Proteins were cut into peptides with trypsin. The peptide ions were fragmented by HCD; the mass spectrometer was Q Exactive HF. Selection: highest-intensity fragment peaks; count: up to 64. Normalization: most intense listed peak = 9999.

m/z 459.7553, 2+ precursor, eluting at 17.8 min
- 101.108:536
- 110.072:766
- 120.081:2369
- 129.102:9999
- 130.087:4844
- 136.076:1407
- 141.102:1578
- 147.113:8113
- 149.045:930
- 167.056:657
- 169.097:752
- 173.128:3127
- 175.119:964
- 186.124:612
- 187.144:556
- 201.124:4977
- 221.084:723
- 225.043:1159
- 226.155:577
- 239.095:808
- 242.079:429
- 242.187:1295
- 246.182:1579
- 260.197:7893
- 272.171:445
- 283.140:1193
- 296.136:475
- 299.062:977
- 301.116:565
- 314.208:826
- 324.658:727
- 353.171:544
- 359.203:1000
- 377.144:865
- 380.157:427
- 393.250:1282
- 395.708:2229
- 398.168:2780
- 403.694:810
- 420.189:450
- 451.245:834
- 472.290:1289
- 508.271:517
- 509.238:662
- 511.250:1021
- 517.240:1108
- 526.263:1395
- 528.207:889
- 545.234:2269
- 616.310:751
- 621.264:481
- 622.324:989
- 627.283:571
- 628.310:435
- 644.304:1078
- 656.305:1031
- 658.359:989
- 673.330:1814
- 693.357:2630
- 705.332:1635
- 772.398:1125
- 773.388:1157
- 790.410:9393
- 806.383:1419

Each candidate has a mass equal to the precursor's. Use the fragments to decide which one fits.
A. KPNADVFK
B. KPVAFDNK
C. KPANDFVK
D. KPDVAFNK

(C)

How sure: firm
Peaks accounted for: 147.113: y_1, 246.182: y_2, 393.250: y_3, 622.324: y_5, 693.357: y_6, 790.410: y_7, 395.708: y_7²⁺, 226.155: b_2, 526.263: b_5, 673.330: b_6, 772.398: b_7, 129.102: y_1-H2O, 130.087: y_1-NH3, 773.388: y_7-NH3, 509.238: b_5-NH3, 656.305: b_6-NH3, 101.108: a_1, 451.245: prec-NH3²⁺, 283.140: int(PAN), 301.116: int(AND), 377.144: int(NDF), 398.168: int(PAND), 545.234: int(PANDF), 644.304: int(PANDFV), 120.081: imm. F